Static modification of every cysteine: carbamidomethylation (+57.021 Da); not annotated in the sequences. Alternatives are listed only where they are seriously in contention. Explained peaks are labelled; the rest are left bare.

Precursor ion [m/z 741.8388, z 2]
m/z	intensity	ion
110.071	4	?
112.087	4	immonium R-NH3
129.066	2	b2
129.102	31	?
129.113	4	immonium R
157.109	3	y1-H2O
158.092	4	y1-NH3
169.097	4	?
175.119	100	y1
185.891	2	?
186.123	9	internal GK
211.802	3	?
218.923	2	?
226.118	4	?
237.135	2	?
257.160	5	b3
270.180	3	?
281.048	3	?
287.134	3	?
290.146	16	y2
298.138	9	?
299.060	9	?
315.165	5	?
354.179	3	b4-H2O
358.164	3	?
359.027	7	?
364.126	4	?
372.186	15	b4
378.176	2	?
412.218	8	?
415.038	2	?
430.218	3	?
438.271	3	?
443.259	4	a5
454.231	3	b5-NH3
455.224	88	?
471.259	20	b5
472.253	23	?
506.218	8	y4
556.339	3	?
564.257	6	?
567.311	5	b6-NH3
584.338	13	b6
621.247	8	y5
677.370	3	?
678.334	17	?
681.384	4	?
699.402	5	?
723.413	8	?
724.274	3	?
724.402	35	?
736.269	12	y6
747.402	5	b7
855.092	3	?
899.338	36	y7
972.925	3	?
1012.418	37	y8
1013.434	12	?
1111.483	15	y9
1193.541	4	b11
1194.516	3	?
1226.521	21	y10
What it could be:
#1 AGKDVLYDDTDDR [99%]
Molecular formula: C61H95N17O26
Monoisotopic mass: 1481.6634 Da
Matched intensity: 52%
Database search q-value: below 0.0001
Order not shown by the fragments: A1-G2, T10-D11

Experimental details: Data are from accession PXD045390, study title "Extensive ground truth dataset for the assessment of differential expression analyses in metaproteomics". Digestion was done with trypsin. The spectra come from Orbitrap Exploris 480, and fragmentation was by HCD.